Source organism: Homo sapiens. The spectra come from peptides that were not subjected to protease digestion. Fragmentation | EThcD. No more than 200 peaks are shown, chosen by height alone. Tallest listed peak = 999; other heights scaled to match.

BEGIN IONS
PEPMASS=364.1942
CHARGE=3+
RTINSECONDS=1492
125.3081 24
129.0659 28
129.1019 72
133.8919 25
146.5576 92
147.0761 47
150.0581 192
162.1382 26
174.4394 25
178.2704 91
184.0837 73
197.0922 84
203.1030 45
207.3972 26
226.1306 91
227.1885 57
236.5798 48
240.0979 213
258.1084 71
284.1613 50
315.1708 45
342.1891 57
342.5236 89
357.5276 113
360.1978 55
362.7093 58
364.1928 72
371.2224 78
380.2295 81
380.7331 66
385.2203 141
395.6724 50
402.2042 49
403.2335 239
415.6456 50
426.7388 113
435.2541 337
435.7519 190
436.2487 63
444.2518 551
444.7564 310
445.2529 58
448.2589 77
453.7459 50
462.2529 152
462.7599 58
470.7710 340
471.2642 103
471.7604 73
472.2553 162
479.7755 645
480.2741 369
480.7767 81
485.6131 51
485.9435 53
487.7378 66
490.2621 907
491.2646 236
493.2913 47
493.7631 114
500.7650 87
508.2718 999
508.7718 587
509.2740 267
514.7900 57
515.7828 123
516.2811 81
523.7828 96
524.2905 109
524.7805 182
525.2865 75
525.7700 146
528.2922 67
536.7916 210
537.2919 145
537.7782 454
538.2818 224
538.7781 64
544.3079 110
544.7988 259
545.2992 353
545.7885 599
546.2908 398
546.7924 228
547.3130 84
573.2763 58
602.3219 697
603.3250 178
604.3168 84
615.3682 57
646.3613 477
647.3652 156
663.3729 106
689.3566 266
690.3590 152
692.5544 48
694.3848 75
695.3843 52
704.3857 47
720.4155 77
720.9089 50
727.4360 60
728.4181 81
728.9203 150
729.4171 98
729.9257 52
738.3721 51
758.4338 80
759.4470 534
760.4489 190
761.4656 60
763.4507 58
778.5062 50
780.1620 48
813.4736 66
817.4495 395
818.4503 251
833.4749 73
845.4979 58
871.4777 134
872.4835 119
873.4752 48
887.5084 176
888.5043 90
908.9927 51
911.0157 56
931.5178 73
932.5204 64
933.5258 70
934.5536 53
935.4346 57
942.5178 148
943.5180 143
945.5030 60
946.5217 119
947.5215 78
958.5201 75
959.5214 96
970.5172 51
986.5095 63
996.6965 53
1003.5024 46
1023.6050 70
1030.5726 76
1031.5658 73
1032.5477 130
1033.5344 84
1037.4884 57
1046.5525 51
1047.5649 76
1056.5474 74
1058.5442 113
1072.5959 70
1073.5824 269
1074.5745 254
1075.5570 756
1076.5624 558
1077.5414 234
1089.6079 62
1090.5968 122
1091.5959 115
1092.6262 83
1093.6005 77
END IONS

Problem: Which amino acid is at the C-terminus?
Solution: The residue is methionine (M).

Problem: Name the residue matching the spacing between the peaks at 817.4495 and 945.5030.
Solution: The separation is 128.0535, consistent with glutamine (Q) at residue mass 128.0586.

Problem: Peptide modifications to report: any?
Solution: Negative.

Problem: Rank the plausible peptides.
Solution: EQKSRIQAM
Estimated probability: 0.99

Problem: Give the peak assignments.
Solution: 147.08 is c1+, 150.06 is y1+, 240.10 is b2-H2O+, 258.11 is b2+, 315.17 is b5++, 364.19 is precursor+++, 380.23 is c6++, 380.73 is c6++ 13C, 403.23 is c3+, 426.74 is b7-H2O++, 444.25 is c7++, 444.76 is c7++ 13C, 462.25 is b8-H2O++, 471.26 is b8++, 472.26 is y8-H2O++, 479.78 is c8++, 480.27 is c8++ 13C, 480.78 is c8++ 13C2, 490.26 is c4+, 491.26 is c4+ 13C, 545.79 is precursor++, 546.29 is precursor++ 13C, 546.79 is precursor++ 13C2, 602.32 is z5+, 603.33 is z5+H+, 646.36 is c5+, 647.37 is c5+ 13C, 689.36 is z6+, 690.36 is z6+H+, 759.45 is c6+, 760.45 is c6+ 13C, 817.45 is z7+, 818.45 is z7+H+, 833.47 is y7+, 887.51 is c7+, 888.50 is c7+ 13C, 945.50 is z8+

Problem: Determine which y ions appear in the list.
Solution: y1 and y7.

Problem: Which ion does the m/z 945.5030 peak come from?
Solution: The peak at m/z 945.5030 is the ion z8+, which here means the last 8 residues (QKSRIQAM), charge 1+.

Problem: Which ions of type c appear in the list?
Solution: c1, c3, c4, c5, c6, c7 and c8.